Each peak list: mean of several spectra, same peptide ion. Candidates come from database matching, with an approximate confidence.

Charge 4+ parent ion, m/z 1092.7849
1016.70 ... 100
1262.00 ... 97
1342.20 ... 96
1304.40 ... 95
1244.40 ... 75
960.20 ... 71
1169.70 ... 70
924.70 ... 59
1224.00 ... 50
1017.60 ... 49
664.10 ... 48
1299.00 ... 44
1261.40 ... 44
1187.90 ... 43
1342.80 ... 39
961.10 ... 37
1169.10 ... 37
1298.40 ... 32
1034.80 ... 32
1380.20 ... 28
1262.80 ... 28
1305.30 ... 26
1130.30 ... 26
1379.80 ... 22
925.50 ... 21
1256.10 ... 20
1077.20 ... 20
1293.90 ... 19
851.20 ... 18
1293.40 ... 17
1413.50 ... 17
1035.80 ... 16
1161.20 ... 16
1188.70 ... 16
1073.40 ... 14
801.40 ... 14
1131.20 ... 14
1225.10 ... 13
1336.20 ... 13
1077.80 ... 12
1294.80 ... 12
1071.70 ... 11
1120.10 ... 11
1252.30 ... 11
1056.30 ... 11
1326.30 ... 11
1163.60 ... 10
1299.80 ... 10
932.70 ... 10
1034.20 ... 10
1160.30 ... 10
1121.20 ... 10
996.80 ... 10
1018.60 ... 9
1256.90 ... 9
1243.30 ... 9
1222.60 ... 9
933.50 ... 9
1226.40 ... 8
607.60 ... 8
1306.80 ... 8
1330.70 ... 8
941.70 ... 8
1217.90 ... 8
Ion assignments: [(607.60, "y9++"), (664.10, "y10++ +I"), (801.40, "y12++ +C(cam)D"), (851.20, "y13++ +V"), (924.70, "y14++ +F"), (1016.70, "y16++ +LA"), (1073.40, "y17++ +L"), (1130.30, "y18++ +N"), (1187.90, "y19++ +D"), (1244.40, "y20++ +L"), (1293.90, "y21++ +V"), (1077.20, "y26+++"), (1120.10, "y27+++ +E"), (1304.40, "y31+++"), (941.70, "b15++"), (1160.30, "b19-H2O++"), (1252.30, "b21-H2O++"), (960.20, "y15++ or y7"), (1169.10, "b19++ or y28+++"), (1261.40, "b21++ or y30+++")]
Best candidate: MTILQNYFEQNRDEVLDNLLAFVC(cam)DIRPEIHENYR (prob. 99%)
Modifications: carbamidomethylation on C24
Chemical formula: C192H295N53O60S2
Calculated monoisotopic mass: 4367.1103 Da
Cleavages seen: 14 of 34
Residues whose order the peaks leave open: M1-L4, Q5-F8, Q10-E14, L20-A21, C24-D25, R27-R35

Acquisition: The sample material stems from Rattus norvegicus. Acquired with CID fragmentation. Fragments were measured at unit resolution, so match them within 0.5 m/z.